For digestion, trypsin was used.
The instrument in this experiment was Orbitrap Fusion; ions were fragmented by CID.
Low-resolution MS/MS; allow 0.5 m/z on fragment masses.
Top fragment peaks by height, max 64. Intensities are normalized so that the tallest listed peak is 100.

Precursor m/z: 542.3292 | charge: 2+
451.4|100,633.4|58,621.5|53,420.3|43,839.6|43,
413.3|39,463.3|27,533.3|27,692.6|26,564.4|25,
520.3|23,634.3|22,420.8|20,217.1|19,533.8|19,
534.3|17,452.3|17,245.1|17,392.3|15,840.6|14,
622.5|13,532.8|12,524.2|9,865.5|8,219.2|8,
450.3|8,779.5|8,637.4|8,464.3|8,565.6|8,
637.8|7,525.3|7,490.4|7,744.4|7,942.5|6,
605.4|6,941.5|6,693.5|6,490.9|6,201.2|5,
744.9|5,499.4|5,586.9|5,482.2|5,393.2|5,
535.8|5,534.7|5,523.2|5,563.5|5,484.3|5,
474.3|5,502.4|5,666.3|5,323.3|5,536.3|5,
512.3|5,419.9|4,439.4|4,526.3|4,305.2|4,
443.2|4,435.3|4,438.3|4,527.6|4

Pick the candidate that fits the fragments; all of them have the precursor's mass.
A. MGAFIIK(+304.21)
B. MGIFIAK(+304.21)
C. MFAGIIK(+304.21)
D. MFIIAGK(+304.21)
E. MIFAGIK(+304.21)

The answer is E. b and y ions matched: 4 for A, 2 for B, 4 for C, 4 for D and 11 for E.

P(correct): 98%
What each peak is:
- 217.1: a2
- 245.1: b2
- 392.3: b3
- 393.2: b3 iso1
- 420.3: y5 2+
- 435.3: a4
- 451.4: y1
- 452.3: y1 iso1
- 463.3: b4
- 464.3: b4 iso1
- 502.4: b5-H2O
- 520.3: b5
- 533.3: prec-H2O 2+
- 564.4: y2
- 565.6: y2 iso1
- 621.5: y3
- 622.5: y3 iso1
- 633.4: b6
- 634.3: b6 iso1
- 692.6: y4
- 693.5: y4 iso1
- 839.6: y5
- 840.6: y5 iso1